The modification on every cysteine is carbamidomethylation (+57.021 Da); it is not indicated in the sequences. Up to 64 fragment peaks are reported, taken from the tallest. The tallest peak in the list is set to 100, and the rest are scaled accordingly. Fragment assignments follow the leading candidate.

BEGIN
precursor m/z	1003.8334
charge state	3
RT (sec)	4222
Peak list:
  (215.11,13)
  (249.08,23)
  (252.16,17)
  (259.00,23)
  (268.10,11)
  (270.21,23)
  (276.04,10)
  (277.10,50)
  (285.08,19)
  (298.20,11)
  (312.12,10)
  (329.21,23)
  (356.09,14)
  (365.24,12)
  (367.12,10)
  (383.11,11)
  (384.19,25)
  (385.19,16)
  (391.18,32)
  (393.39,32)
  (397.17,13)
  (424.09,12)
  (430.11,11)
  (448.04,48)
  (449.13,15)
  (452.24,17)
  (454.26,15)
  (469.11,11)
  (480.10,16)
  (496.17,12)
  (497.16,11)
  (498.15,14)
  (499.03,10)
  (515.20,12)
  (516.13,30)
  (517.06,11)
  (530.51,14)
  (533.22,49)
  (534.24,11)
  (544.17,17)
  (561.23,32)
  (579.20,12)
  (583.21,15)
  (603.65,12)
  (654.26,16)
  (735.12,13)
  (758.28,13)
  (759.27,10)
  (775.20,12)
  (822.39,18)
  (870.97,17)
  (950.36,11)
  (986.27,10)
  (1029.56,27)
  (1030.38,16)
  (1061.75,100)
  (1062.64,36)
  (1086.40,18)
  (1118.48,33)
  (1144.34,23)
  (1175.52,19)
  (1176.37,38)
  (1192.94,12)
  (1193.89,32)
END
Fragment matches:
* 249.08 = a_2+
* 277.10 = b_2+
* 391.18 = b_3+
* 393.39 = y_3+
* 430.11 = b_4-H2O+
* 448.04 = b_4+
* 449.13 = b_4+ M+1
* 533.22 = a_5+
* 544.17 = b_5-NH3+
* 561.23 = b_5+
* 758.28 = b_7-NH3+
* 822.39 = y_7+
* 950.36 = y_8+
* 1061.75 = y_19++
* 1118.48 = y_20++
* 1175.52 = y_21++
Matches:
1. M(+15.99)ENGIVDLPATLAEALEEFKSNEVM(+15.99)VK (prob. 0.90)
Intensity explained: 39% | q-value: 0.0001 | Source protein: Glutamine synthetase (glnA, P12425) | Observed mass: 3008.478 Da

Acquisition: This one is from Bacillus subtilis subsp. subtilis NCIB 3610 = ATCC 6051 = DSM 10. The enzyme used for digestion was trypsin. The experiment used HCD for fragmentation. Expect fragment mass errors of up to 0.5 m/z.